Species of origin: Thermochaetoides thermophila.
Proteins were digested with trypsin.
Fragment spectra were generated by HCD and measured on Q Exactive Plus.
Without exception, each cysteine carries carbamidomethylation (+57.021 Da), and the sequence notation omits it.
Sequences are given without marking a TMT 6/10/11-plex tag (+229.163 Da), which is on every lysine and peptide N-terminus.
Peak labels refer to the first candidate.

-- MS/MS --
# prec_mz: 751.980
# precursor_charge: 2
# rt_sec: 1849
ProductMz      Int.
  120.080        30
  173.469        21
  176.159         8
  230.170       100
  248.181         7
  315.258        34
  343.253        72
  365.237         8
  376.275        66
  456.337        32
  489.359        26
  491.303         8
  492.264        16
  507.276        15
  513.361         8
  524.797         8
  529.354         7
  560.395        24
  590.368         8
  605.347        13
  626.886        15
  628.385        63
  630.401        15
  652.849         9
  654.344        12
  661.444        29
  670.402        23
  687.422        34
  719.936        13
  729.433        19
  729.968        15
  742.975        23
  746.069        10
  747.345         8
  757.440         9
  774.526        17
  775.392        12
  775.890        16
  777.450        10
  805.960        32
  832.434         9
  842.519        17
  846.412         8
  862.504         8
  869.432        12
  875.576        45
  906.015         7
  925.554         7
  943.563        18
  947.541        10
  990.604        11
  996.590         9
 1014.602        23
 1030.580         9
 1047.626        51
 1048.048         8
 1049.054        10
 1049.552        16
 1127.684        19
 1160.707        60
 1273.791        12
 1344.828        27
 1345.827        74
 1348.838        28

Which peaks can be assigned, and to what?
y1	376.275
y2	489.359
y3	560.395
y4	661.444
y5	774.526
y6	875.576
y7	990.604
y8	1047.626
y9	1160.707
b1	343.253
b2	456.337
b3	513.361
b4	628.385
b5	729.433
b6	842.519
b7	943.563
b8	1014.602
b9	1127.684
b7-H2O	925.554
b8-H2O	996.590
a1	315.258
precursor-H2O++	742.975
tag ion	230.170

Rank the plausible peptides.
* IIGDTLTALK: high, 99%

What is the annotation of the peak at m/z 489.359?
Peak at m/z 489.359, assigned y2: the last 2 residues (LK), charge 1+.